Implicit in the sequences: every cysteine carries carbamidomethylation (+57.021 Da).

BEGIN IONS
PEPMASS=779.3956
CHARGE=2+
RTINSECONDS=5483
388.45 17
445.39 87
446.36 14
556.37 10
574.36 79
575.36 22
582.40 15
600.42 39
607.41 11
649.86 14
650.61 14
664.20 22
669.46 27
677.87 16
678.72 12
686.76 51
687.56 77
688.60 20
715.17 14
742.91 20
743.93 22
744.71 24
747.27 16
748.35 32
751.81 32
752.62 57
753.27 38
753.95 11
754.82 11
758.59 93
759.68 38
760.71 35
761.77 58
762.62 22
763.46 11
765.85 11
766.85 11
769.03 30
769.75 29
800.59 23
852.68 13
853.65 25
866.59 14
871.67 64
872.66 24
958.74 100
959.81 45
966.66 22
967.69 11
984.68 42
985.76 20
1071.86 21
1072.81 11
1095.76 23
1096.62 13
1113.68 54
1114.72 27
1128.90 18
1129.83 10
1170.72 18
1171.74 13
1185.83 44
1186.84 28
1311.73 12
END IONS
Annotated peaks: -
Candidate: unidentified
Measured neutral mass: 1556.777 Da

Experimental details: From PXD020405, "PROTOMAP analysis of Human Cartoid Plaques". The sample originates from Homo sapiens. Conditions of this sample: material: carotid atherosclerotic plaque tissue; clinical group: carotid atherosclerosis; method: SDS-PAGE in-gel tryptic digest, label-free LC-MS/MS; fraction: gel band 1. Protein digestion was performed with trypsin. Peptides were fragmented with CID. MS2 resolution: low (0.5 m/z tolerance).